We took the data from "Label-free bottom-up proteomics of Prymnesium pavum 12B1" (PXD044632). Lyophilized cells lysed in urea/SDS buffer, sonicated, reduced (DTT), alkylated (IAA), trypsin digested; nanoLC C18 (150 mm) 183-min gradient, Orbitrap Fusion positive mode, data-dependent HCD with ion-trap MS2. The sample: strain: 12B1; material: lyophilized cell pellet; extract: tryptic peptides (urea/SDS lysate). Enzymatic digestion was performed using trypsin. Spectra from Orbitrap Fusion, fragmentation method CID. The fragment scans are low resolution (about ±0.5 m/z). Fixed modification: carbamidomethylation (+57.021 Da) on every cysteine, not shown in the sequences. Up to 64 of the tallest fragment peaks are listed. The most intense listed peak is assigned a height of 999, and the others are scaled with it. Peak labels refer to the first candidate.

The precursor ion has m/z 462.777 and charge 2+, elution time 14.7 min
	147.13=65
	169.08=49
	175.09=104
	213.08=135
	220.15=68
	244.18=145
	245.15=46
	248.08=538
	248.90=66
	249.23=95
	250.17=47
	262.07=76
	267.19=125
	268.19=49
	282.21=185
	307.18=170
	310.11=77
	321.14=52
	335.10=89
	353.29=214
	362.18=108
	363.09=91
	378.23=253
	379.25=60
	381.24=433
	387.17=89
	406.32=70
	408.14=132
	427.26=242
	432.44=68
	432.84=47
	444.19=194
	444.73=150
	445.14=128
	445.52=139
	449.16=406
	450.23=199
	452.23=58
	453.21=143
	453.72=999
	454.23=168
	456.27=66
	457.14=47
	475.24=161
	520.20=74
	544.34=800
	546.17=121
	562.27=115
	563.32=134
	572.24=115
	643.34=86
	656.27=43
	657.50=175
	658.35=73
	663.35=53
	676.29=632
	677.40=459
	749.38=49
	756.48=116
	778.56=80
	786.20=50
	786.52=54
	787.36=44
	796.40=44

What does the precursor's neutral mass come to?
Using (m/z − 1.00728) × 2, the mass is 923.539 Da.

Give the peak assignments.
147.13 y1 +K | 262.07 y2 +D | 544.34 y5 +PGK | 643.34 y6 +V | 756.48 y7 +L | 427.26 y8^2+ +P | 169.08 b2 +AP | 282.21 b3 +L | 381.24 b4 +V | 663.35 b7 +PGK | 778.56 b8 +D | 244.18 y2-H2O | 453.72 precursor-H2O^2+

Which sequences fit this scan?
APLVPGKDK [0.99]

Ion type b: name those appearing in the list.
b2, b3, b4, b7 and b8.

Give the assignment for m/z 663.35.
Assignment for m/z 663.35: b7, i.e. the first 7 residues (APLVPGK), charge 1+.

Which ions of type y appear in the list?
y1, y2, y5, y6, y7 and y8.